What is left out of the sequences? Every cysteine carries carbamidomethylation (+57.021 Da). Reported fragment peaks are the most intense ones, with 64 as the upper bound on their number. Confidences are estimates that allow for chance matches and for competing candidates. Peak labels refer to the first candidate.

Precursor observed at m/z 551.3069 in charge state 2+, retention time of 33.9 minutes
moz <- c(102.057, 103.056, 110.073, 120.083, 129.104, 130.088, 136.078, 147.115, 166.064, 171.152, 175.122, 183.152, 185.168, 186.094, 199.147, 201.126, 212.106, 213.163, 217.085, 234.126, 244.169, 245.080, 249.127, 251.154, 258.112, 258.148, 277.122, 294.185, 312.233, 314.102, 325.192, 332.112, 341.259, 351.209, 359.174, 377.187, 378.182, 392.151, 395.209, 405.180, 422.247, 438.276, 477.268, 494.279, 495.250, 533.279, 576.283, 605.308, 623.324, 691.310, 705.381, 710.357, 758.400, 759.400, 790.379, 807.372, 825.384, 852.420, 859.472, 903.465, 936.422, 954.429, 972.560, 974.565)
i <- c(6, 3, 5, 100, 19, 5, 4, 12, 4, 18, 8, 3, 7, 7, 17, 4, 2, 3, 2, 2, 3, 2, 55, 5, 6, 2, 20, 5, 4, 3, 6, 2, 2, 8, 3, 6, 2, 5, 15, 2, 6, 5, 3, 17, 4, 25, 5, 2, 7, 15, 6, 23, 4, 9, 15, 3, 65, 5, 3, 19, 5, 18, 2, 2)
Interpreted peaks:
Imm-E: 102.057
a2: 171.152
y1: 175.122
b2: 199.147
b3: 312.233
y5: 576.283
y6: 691.310
y7: 790.379
y8: 903.465
Call: VVIVDENTGR (confident)
Chemical formula: C46H80N14O17; Theoretical neutral mass: 1100.5826 Da; Matched intensity: 16%; Bonds covered: 5 of 9; From protein: Protein translocase subunit SecA (secA, A0A2X0Q177); Location: 307-316; Order taken from the database: E6-G9
Likely also present: FEDSEVGYR, 2+, precursor 551.25. Ions: b2 277.122, b3 392.151, y3 395.209, y4 494.279, y5 623.324, y6 710.357, y7 825.384, y8 954.429

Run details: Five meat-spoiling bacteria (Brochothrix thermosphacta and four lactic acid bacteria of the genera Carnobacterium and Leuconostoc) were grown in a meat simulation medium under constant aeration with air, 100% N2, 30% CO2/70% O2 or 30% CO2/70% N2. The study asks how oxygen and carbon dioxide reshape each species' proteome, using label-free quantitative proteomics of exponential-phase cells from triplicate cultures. Sample conditions: material: bacterial cells; medium: meat simulation medium; time: exponential growth phase. Protein cleavage by trypsin. Data were collected with HCD fragmentation on Q Exactive HF-X.